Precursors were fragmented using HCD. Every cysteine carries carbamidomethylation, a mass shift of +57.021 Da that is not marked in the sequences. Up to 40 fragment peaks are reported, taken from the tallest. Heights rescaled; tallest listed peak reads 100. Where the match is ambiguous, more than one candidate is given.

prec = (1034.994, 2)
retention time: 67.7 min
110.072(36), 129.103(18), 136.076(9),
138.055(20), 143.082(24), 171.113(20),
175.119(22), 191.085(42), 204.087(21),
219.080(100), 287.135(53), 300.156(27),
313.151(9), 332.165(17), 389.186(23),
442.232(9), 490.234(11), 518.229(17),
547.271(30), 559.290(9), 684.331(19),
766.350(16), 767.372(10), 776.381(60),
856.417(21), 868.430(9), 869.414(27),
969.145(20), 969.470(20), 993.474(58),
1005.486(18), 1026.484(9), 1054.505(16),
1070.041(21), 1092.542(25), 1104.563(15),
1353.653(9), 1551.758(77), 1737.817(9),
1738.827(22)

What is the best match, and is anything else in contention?
SMIGEPTNFVHTAHVGSGDL 99%

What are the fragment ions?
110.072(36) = imm H, 129.103(18) = ?, 136.076(9) = ?,
138.055(20) = ?, 143.082(24) = ?, 171.113(20) = int(IG),
175.119(22) = ?, 191.085(42) = a2, 204.087(21) = ?,
219.080(100) = b2, 287.135(53) = ?, 300.156(27) = int(IGE),
313.151(9) = int(PTN), 332.165(17) = b3, 389.186(23) = b4,
442.232(9) = ?, 490.234(11) = a5, 518.229(17) = b5,
547.271(30) = y6, 559.290(9) = int(PTNFV), 684.331(19) = y7,
766.350(16) = ?, 767.372(10) = y15-H2O 2+, 776.381(60) = y15 2+,
856.417(21) = y9, 868.430(9) = ?, 869.414(27) = y17 2+,
969.145(20) = ?, 969.470(20) = ?, 993.474(58) = y10,
1005.486(18) = ?, 1026.484(9) = precursor-NH3 2+, 1054.505(16) = ?,
1070.041(21) = ?, 1092.542(25) = y11, 1104.563(15) = ?,
1353.653(9) = y13, 1551.758(77) = y15, 1737.817(9) = y17,
1738.827(22) = ?

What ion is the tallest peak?
It is b2 at m/z 219.080: the first 2 residues (SM), charge 1+.

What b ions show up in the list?
b2, b3, b4 and b5.